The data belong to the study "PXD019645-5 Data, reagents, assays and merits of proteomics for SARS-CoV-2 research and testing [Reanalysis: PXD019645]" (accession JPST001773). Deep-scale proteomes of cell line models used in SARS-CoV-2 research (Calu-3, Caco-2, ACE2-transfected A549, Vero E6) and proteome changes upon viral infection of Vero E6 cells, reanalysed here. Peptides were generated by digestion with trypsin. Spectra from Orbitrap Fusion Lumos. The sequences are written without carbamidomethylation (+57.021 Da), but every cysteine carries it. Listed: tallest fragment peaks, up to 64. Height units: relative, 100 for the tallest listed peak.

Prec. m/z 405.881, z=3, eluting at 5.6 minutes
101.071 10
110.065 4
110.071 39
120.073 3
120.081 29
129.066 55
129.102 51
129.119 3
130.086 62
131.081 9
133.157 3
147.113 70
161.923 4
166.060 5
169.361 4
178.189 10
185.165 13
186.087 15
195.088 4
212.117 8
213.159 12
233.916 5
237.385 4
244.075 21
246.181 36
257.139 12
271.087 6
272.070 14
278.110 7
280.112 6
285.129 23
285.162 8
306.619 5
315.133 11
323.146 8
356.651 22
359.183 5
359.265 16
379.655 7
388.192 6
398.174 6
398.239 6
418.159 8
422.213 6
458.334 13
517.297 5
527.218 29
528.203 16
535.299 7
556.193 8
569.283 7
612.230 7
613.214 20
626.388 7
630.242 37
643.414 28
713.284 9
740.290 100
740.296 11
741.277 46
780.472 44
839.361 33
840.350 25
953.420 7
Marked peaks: 147.113: y1, 246.181: y2, 359.265: y3, 458.334: y4, 643.414: y6, 780.472: y7, 630.242: b5, 379.655: b6++, 129.102: y1-H2O, 130.086: y1-NH3, 626.388: y6-NH3, 271.087: b2-H2O, 272.070: b2-NH3, 418.159: b3-H2O, 556.193: b4-NH3, 278.110: b4-H2O++, 612.230: b5-H2O, 613.214: b5-NH3, 306.619: b5-H2O++, 740.296: b6-H2O, 741.277: b6-NH3, 839.361: b7-H2O, 840.350: b7-NH3, 953.420: b8-NH3, 101.071: a1, 185.165: int(VL-CO), 186.087: int(GQ), 195.088: int(HG), 213.159: int(VL), 323.146: int(HGQ), 398.239: int(GQVL), 422.213: int(HGQV), 110.071: Imm-H, 120.081: Imm-F
Sequences that fit:
- QCFHGQVLVK	99%
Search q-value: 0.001; Residues whose order the peaks leave open: Q1-F3